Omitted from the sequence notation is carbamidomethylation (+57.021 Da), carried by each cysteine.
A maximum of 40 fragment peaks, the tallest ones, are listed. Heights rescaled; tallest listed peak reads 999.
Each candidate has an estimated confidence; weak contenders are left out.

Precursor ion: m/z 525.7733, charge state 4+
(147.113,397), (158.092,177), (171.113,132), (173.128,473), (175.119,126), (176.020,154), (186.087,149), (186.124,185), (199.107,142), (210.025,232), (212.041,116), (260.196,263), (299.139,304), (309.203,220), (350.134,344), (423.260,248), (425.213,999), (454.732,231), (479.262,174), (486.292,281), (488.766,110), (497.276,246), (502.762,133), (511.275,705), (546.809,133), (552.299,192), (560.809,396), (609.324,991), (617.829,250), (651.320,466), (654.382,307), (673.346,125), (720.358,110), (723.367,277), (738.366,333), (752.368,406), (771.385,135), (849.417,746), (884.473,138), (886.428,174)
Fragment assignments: 147.113 y1, 260.196 y2, 423.260 y3, 552.299 y4, 609.324 y5, 738.366 y6, 186.087 b2, 454.732 b8 2+, 511.275 b9 2+, 560.809 b10 2+, 617.829 b11 2+, 720.358 y6-H2O, 502.762 b9-NH3 2+, 673.346 b12-NH3 2+, 158.092 a2, 350.134 internal GEY
Suggested sequence: NADKHKDVIVNQEGEYIK
Assignment confidence: 0.99
Not ruled out: none in contention
Mods: none | Mass error: -0.3 ppm | Share of listed intensity explained: 43% | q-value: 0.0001 | Taxon: Mus musculus | Stretches of unproven order: N1-A2, D3-V8

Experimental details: Species: Mus musculus. Conditions of this sample: material: embryonic stem cells; genotype: Usp7 knockout; treatment: anti-USP7 immunoprecipitation; extract: USP7 immunoprecipitate. Digestion protease: trypsin. The measurements were made on Q Exactive Plus.